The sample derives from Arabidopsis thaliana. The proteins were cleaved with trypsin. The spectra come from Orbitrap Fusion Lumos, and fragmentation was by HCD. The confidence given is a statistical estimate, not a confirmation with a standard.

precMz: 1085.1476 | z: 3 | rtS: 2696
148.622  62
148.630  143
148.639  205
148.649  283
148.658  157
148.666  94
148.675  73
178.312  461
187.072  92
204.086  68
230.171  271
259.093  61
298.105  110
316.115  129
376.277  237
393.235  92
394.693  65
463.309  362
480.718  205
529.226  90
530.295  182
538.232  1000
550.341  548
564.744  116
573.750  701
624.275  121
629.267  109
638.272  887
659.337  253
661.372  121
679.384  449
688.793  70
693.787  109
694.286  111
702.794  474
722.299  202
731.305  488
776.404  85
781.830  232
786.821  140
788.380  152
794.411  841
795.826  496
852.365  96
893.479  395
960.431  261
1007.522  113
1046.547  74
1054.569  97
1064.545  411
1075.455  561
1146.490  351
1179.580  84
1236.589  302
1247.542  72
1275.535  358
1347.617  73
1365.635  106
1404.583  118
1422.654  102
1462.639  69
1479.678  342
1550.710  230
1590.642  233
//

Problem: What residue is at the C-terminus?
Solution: Lysine (K)

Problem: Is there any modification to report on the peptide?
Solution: Yes. On the peptide: a TMT 6/10/11-plex tag on the N-terminus and a TMT 6/10/11-plex tag on K27.

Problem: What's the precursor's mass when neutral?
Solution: With 1.00728 as the proton mass, (m/z − 1.00728) × 3 = 3252.421 Da.

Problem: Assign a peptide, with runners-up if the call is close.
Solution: {"[TMT6plex]-YHEEGDDAEEGEIAGGEGDGNVDESSK[TMT6plex]": "high"}

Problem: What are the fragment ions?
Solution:
  187.072 int EG
  230.171 whole tag
  259.093 int EE
  298.105 int EEG-H2O
  316.115 int EEG
  376.277 y1
  393.235 b1
  394.693 b4++
  463.309 y2
  480.718 b6++
  529.226 b7-H2O++
  530.295 b2
  538.232 b7++
  550.341 y3
  564.744 b8-H2O++
  573.750 b8++
  629.267 b9-H2O++
  638.272 b9++
  659.337 b3
  661.372 y4-H2O
  679.384 y4
  693.787 b10-H2O++
  694.286 b10-H2O++ M+1
  702.794 b10++
  722.299 b11-H2O++
  731.305 b11++
  776.404 y5-H2O
  786.821 b12-H2O++
  788.380 b4
  794.411 y5
  795.826 b12++
  852.365 b13++
  893.479 y6
  960.431 b6
  1007.522 y7
  1064.545 y8
  1075.455 b7
  1146.490 b8
  1179.580 y9
  1236.589 y10
  1247.542 a9
  1275.535 b9
  1347.617 y11-H2O
  1365.635 y11
  1404.583 b10
  1422.654 y12
  1479.678 y13
  1550.710 y14
  1590.642 b12

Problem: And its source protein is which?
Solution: Eukaryotic translation initiation factor 4E-1 (EIF4E1, O23252), residues 27 to 53; it is shared, with other genes numbering 1.

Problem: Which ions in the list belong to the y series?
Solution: y1, y2, y3, y4, y5, y6, y7, y8, y9, y10, y11, y12, y13 and y14.

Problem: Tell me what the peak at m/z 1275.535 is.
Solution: That peak, m/z 1275.535, is b9: the first 9 residues (YHEEGDDAE), charge 1+.